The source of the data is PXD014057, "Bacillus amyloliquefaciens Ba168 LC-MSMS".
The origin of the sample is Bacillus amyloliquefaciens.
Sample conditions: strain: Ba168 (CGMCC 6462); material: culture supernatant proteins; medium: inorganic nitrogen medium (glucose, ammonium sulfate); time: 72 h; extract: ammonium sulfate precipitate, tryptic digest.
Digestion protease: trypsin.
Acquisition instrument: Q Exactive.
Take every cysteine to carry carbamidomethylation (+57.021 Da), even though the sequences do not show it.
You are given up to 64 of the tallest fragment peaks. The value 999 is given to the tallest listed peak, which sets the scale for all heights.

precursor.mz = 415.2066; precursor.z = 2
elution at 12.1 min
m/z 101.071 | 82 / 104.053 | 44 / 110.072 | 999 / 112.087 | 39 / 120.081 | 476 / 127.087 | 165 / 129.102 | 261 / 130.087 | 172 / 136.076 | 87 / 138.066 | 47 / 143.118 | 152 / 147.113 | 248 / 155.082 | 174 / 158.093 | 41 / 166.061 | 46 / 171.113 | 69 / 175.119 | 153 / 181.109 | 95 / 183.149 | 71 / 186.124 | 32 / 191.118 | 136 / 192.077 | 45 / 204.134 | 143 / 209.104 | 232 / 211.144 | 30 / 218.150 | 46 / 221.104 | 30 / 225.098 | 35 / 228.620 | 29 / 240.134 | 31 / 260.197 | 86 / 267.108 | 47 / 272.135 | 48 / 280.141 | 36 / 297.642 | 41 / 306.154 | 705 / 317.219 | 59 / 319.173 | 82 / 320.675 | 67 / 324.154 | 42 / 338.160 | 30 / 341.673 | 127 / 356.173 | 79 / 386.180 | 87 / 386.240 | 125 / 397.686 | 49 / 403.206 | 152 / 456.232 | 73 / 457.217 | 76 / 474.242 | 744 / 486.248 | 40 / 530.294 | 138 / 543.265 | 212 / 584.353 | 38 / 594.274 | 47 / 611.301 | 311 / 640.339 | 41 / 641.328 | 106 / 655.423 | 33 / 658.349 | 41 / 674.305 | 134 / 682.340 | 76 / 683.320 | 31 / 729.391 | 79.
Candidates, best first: {"FAHANNR": "almost certain, 99%"}
Precursor mass error: -0.5 ppm; Explained intensity: 57%; Observed mass: 828.399 Da; Order not shown by the fragments: none
Ion assignments:
ion	m/z
y1	175.119
y3	403.206
y4	474.242
y5	611.301
y5²⁺	306.154
y6	682.340
y6²⁺	341.673
b3	356.173
y1-NH3	158.093
y2-NH3	272.135
y3-NH3	386.180
y4-NH3	457.217
y5-NH3	594.274
y5-NH3²⁺	297.642
b3-H2O	338.160
a2	191.118
internal AH-CO	181.109
internal AH	209.104
internal AHA	280.141
immonium H	110.072
immonium R-NH3	112.087
immonium F	120.081
Probable second peptide in the scan: GPMSHGSR, 2+, precursor 414.69. Ions: b2 155.082, y3 319.173, y4 456.232, y5 543.265, y6 674.305